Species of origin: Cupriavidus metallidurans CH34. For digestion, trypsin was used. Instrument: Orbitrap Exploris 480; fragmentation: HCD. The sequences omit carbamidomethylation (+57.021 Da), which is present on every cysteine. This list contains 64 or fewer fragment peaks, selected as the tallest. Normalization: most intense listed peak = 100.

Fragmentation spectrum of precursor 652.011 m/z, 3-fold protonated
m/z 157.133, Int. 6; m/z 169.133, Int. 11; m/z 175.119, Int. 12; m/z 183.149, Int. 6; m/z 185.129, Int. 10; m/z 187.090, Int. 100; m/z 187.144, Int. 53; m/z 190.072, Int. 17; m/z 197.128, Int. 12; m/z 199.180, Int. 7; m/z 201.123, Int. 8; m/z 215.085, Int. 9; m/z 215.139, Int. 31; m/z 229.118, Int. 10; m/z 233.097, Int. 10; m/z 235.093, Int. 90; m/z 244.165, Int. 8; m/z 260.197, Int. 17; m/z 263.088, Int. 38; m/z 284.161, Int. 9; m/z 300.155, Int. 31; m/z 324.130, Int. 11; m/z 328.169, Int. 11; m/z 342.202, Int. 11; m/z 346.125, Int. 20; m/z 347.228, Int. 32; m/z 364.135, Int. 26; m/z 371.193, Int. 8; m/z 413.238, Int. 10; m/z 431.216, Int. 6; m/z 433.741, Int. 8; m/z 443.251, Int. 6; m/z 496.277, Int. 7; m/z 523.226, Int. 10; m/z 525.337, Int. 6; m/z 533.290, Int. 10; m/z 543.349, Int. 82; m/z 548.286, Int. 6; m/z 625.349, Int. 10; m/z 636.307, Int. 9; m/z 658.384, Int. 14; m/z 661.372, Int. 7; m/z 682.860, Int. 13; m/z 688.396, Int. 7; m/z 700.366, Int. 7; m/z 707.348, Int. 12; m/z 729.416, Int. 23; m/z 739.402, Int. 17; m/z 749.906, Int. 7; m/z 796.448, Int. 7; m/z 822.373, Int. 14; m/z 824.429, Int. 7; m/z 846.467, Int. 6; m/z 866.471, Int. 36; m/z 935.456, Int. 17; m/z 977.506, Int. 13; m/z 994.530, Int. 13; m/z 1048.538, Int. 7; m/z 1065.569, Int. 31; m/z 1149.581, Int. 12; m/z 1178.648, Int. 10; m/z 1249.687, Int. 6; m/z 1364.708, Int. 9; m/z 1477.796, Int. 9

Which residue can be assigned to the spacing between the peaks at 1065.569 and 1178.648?
The gap amounts to 113.079; the matching residue is leucine or isoleucine (L/I) at residue mass 113.084.

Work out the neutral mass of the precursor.
1953.011 Da; that is (m/z − 1.00728) times 3.

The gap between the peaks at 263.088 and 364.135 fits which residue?
The step is 101.047; threonine (T) has residue mass 101.048 and matches it.

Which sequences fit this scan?
MMTLLDALAQHADPVSLK
Match confidence: 0.99

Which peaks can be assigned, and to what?
235.093 is a2; 543.349 is y5; 263.088 is b2; 866.471 is y8; 347.228 is y3; 1065.569 is y10; 300.155 is internal LDA; 215.139 is y4-NH3++; 364.135 is b3; 729.416 is y7; 346.125 is b3-H2O; 260.197 is y2; 739.402 is y14++; 658.384 is y6; 682.860 is y13++; 977.506 is y9-NH3; 994.530 is y9; 197.128 is internal PV; 324.130 is internal HAD; 169.133 is internal PV-CO; 342.202 is internal LLD; 233.097 is internal MT; 229.118 is internal LD; 533.290 is y10++; 413.238 is internal LLDA; 625.349 is y12++; 185.129 is internal AL; 1178.648 is y11; 284.161 is internal PVS; 1364.708 is y13; 215.085 is internal MT-H2O; 1477.796 is y14; 201.123 is internal SL; 433.741 is y8++; 371.193 is internal DALA; 1048.538 is y10-NH3; 1249.687 is y12; 443.251 is internal TLLD; 846.467 is y16++; 157.133 is internal AL-CO; 525.337 is y5-H2O

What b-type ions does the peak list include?
b2 and b3.